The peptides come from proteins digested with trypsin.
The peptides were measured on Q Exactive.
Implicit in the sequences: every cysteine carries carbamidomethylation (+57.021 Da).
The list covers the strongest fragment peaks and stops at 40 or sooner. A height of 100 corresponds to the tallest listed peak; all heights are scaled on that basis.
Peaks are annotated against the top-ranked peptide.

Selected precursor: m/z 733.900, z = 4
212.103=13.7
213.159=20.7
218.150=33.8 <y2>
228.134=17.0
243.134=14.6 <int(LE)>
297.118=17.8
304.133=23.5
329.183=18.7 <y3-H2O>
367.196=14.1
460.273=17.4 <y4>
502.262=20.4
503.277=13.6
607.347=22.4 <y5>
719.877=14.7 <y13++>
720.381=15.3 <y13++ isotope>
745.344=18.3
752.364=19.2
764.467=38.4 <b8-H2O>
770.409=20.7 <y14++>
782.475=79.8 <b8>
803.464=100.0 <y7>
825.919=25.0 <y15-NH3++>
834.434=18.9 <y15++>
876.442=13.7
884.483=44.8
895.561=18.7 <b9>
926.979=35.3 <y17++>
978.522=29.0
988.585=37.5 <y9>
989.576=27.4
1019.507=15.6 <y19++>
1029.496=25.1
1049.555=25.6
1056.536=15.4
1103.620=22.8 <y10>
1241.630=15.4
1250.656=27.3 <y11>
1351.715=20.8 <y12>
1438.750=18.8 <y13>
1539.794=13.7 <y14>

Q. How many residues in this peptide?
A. Number of residues: 28.

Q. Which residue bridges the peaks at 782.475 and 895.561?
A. The spacing comes out at 113.086. That corresponds to leucine or isoleucine (L/I), residue mass 113.084.

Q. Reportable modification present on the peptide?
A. No, none to report.

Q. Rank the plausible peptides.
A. VAVKPVSTIGQGQQTSTFDGKPVFLEAK
How sure: confident, 99%
Other candidates: none

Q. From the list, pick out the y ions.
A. y2, y4, y5, y7, y9, y10, y11, y12, y13, y14, y15, y17 and y19.